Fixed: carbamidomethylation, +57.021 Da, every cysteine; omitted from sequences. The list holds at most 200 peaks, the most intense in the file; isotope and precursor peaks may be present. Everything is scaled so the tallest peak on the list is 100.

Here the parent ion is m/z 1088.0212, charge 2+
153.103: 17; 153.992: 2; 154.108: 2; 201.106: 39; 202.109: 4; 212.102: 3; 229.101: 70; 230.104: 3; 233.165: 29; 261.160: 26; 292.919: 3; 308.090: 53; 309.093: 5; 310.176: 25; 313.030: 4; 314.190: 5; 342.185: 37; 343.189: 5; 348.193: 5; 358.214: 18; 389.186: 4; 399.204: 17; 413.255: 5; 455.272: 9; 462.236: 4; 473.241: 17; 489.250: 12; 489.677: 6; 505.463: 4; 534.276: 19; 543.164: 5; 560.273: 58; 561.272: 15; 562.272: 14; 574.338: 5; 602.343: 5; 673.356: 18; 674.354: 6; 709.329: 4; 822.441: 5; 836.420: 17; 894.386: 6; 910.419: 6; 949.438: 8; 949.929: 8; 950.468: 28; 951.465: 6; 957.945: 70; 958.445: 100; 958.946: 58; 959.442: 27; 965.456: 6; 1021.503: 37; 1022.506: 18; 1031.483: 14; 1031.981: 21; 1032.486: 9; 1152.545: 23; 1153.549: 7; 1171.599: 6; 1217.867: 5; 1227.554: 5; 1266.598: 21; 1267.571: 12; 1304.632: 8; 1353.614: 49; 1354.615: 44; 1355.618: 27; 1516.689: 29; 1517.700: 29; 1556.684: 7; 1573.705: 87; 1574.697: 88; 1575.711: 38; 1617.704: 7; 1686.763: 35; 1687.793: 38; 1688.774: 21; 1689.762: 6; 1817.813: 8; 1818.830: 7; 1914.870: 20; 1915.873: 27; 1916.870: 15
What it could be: {"IFPMLGYSNMANYISYYK": "secure"}
PTMs: none
Formula: C103H147N21O27S2
Monoisotopic mass: 2174.0217 Da
Error: +2.8 ppm
Intensity explained: 82%
Cleavages seen: 16 of 17
Protein match: Hemelipoglycoprotein, putative (IscW_ISCW012424, B7QGE3)
Residues: 1124-1141
Species: Ixodes scapularis
Marked peaks: internal-PM-CO = 201.106; internal-PM-CO isotope = 202.109; internal-PM = 229.101; internal-PM isotope = 230.104; a2 = 233.165; b2 = 261.160; y2 = 310.176; internal-PML = 342.185; internal-PML isotope = 343.189; b3 = 358.214; internal-PMLG = 399.204; internal-ANYI = 462.236; y3 = 473.241; b4 = 489.250; y4 = 560.273; y4 isotope = 561.272; internal-PMLGY = 562.272; b5 = 602.343; y5 = 673.356; y5 isotope = 674.354; y6 = 836.420; y16-NH3++ = 949.438; y7 = 950.468; y7 isotope = 951.465; y16++ = 957.945; y16++ isotope = 958.445; y16++ 2nd isotope = 958.946; y16++ 3rd isotope = 959.442; y8 = 1021.503; y8 isotope = 1022.506; y17++ = 1031.483; y17++ isotope = 1031.981; y17++ 2nd isotope = 1032.486; y9 = 1152.545; y9 isotope = 1153.549; y10 = 1266.598; y11 = 1353.614; y11 isotope = 1354.615; y11 2nd isotope = 1355.618; y12 = 1516.689; y12 isotope = 1517.700; y13-NH3 = 1556.684; y13 = 1573.705; y13 isotope = 1574.697; y13 2nd isotope = 1575.711; y14 = 1686.763; y15 = 1817.813; y15 isotope = 1818.830; y16 = 1914.870; y16 isotope = 1915.873; y16 2nd isotope = 1916.870

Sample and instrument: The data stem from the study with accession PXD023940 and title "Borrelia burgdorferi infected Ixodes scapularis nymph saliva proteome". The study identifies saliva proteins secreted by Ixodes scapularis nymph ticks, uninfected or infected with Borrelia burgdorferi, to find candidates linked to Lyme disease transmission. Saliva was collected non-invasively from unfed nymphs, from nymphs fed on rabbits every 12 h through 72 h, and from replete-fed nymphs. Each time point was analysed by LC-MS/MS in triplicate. Experimental condition: organism: Ixodes scapularis; material: saliva. Proteins were cut into peptides with trypsin. Spectra from Q Exactive.